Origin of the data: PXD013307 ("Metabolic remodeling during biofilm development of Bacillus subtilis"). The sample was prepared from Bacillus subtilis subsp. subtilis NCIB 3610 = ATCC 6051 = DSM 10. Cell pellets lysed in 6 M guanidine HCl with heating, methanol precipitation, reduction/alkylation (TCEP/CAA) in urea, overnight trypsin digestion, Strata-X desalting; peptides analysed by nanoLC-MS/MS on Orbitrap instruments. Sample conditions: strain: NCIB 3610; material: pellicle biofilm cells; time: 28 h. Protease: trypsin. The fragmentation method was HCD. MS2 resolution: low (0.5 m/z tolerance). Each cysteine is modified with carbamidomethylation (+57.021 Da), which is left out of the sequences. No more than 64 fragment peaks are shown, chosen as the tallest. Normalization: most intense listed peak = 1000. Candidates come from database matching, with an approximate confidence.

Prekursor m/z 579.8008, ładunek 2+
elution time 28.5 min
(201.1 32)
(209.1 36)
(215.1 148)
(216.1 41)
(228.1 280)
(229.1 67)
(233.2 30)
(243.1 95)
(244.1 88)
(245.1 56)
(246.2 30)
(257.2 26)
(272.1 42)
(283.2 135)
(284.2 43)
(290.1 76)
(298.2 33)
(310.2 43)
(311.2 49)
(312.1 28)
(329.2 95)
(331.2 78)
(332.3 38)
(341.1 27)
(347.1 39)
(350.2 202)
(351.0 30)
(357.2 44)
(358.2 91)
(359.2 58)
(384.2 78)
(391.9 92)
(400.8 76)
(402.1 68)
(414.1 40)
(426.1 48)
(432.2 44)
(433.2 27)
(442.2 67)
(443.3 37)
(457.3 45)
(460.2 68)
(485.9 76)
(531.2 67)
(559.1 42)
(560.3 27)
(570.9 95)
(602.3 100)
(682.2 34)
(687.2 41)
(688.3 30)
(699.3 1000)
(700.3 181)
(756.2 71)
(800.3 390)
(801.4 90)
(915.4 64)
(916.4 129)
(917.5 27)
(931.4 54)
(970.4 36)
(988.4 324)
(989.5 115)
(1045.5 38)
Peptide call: GIGMTPAEQVR
Match confidence: near certain
Calculated monoisotopic mass: 1157.5863 Da
Precursor error: +0.7 ppm
Explained intensity: 62%
Bond coverage: 7 of 10
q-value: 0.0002
Taxon: Bacillus subtilis
Stretches of unproven order: G1-I2, Q9-R11
Annotated peaks:
402.1,y3 +QVR
531.2,y4 +E
602.3,y5 +A
699.3,y6 +P
350.2,y6^2+
800.3,y7 +T
400.8,y7^2+
931.4,y8 +M
988.4,y9 +G
228.1,b3 +GIG
359.2,b4 +M
460.2,b5 +T
257.2,y2-NH3
384.2,y3-H2O
391.9,y7-H2O^2+
970.4,y9-H2O
341.1,b4-H2O
442.2,b5-H2O
331.2,a4
432.2,a5
570.9,prec-H2O^2+
700.3,y6 isotope
801.4,y7 isotope
989.5,y9 isotope